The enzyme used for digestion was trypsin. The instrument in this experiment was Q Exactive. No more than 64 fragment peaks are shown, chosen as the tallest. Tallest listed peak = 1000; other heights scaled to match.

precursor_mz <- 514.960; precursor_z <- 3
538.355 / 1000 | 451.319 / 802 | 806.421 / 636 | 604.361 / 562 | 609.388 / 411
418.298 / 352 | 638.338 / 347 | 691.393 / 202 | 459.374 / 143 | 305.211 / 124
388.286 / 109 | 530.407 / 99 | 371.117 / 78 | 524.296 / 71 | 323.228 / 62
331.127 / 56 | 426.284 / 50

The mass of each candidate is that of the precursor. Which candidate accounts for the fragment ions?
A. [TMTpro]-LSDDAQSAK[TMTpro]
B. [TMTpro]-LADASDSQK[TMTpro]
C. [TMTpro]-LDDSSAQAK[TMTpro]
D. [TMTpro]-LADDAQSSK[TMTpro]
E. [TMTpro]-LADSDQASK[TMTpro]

(E)

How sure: 99%
Ions assigned:
305.211,cleaved tag
331.127,internal SDQ
418.298,b1
451.319,y1
538.355,y2
604.361,b3
609.388,y3
691.393,b4
806.421,b5